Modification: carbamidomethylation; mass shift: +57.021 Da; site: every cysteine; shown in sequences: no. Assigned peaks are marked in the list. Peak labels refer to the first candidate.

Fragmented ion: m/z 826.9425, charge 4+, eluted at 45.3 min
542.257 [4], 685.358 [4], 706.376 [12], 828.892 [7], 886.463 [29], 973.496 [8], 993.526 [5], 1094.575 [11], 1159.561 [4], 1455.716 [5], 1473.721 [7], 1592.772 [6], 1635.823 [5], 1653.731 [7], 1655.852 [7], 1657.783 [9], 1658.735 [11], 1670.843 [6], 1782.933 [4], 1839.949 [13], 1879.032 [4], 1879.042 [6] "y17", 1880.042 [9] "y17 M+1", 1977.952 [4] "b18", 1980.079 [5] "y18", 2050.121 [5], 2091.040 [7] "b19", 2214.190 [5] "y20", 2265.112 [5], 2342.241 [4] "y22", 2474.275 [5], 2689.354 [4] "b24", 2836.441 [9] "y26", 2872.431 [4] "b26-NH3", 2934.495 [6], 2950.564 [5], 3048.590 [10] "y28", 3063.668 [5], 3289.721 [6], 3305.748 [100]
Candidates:
  KQLVFSEMGAYATHNVSNIKLENNSIIVGK (prob. 90%)
PTMs: none | Chemical formula: C146H238N40O45S | Monoisotopic mass: 3303.7285 Da | Mass error: +3.7 ppm | Share of listed intensity explained: 18% | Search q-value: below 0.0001 | Taxon: Chryseobacterium nematophagum | Neutral mass: 3303.741 Da | Order not fixed by the main ion series: K1-Q2, L3-V4, F5-M8, G9-A10, Y11-A12, H14-N18, K20-N24, S25-K30

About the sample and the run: organism=Chryseobacterium nematophagum. Experimental condition: material: culture supernatant (secreted proteins); genotype: wild type; time: overnight culture; extract: TCA precipitation. The protease here was trypsin. Spectra were acquired on timsTOF HT.